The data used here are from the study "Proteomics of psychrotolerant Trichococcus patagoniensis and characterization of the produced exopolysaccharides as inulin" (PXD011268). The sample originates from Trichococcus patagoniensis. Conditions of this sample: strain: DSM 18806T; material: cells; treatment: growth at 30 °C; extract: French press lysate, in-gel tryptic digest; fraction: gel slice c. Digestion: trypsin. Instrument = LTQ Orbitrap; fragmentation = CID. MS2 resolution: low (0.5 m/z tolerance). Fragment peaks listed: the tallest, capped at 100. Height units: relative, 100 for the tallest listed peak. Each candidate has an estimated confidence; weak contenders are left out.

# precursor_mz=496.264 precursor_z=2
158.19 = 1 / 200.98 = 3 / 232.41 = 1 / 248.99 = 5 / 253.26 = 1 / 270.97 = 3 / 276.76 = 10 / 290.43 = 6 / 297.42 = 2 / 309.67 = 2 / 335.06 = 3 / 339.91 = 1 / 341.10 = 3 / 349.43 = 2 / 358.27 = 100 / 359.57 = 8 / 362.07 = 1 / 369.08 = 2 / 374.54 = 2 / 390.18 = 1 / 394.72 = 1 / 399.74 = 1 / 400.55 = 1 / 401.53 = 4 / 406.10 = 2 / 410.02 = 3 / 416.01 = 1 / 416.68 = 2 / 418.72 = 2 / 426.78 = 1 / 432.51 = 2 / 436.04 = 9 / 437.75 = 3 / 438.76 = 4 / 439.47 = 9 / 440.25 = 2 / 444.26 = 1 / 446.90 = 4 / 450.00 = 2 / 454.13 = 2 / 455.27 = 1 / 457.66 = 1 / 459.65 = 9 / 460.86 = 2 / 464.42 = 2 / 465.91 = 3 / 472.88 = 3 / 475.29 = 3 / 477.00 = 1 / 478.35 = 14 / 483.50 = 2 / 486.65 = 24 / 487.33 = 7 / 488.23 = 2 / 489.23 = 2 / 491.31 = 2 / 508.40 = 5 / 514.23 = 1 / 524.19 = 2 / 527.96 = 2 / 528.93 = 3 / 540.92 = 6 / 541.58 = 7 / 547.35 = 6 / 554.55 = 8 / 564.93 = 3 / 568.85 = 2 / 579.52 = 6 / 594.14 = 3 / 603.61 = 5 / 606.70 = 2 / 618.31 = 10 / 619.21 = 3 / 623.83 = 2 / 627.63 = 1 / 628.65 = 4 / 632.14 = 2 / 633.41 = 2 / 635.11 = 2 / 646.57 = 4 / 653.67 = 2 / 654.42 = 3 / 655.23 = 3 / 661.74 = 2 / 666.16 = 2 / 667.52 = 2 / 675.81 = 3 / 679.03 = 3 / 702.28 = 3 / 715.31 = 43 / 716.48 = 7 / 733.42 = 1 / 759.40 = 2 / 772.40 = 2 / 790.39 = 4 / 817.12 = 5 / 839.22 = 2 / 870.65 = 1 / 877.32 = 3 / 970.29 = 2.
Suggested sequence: LYPAKEDR (prob. 0.99)
Calculated monoisotopic mass: 990.5134 Da | Matched intensity: 38% | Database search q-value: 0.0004 | Protein match: PTS system IID component (Man family) (C8U37_10883, A0A2T5IL09)
Peak assignments: 547.35 y4, 618.31 y5 +A, 715.31 y6 +P, 358.27 y6²⁺, 439.47 y7²⁺ +Y, 702.28 b6, 619.21 y5 iso1, 716.48 y6 iso1